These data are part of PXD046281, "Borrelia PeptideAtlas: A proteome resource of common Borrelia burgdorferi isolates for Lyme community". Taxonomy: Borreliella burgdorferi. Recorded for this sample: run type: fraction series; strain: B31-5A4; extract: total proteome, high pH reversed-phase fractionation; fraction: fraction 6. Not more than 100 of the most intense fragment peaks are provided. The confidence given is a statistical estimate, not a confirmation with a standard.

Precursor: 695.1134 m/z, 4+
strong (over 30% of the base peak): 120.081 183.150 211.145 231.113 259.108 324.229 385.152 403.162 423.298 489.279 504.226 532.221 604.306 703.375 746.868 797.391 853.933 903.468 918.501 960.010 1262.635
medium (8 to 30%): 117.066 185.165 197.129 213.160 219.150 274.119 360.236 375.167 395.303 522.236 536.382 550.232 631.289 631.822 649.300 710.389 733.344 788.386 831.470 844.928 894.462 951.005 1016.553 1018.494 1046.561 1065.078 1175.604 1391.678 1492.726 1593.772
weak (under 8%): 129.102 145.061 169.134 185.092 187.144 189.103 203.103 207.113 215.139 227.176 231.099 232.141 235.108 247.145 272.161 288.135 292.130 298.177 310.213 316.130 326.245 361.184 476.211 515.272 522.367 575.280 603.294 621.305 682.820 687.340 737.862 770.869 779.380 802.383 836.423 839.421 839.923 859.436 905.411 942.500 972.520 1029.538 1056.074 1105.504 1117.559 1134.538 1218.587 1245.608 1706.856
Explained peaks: 360.236 y3 +GRK, 489.279 y4 +E, 604.306 y5 +D, 703.375 y6 +V, 831.470 y7 +K, 918.501 y8 +S, 1046.561 y9 +Q, 1175.604 y10 +E, 1262.635 y11 +S, 631.822 y11²⁺, 1391.678 y12 +E, 1492.726 y13 +T, 746.868 y13²⁺, 1593.772 y14 +T, 797.391 y14²⁺, 1706.856 y15 +L, 853.933 y15²⁺, 903.468 y16²⁺ +V, 960.010 y17²⁺ +L, 1016.553 y18²⁺ +I, 1065.078 y19²⁺ +P, 710.389 y19³⁺, 259.108 b2 +(pyro)-EF, 316.130 b3 +G, 403.162 b4 +S, 550.232 b5 +F, 649.300 b6 +V, 859.436 b8 +PI, 972.520 b9 +L, 129.102 y1-H2O, 1029.538 y9-NH3, 515.272 y9-NH3²⁺, 1245.608 y11-NH3, 687.340 y12-H2O²⁺, 737.862 y13-H2O²⁺, 788.386 y14-H2O²⁺, 844.928 y15-H2O²⁺, 894.462 y16-H2O²⁺, 951.005 y17-H2O²⁺, 1056.074 y19-H2O²⁺, 385.152 b4-H2O, 532.221 b5-H2O, 631.289 b6-H2O, 231.113 a2, 288.135 a3, 375.167 a4, 522.236 a5, 621.305 a6, 117.066 internal GS-CO, 145.061 internal GS, 169.134 internal VP-CO, 183.150 internal PI-CO, 185.092 internal TT-H2O, 185.165 internal LV-CO, 187.144 internal LT-CO, 197.129 internal VP, 203.103 internal TT, 207.113 internal SF-CO, 211.145 internal PI, 213.160 internal LV, 215.139 internal LT, 219.150 internal FV-CO, 227.176 internal IL, 231.099 internal TE, 235.108 internal SF, 247.145 internal FV, 274.119 internal FGS-H2O, 292.130 internal FGS, 310.213 internal VPI, 324.229 internal PIL, 326.245 internal ILV, 423.298 internal VPIL, 536.382 internal PILVL, 120.081 Imm-F
Best hit: (pyro)-EFGSFVPILVLTTESEQSKVDEGRK - 99%
Formula: C124H197N31O41 | Precursor mass error: -1.4 ppm | Cleavages seen: 21 of 24 | Neutral mass: 2776.424 Da | Stretches of unproven order: E1-F2, G23-K25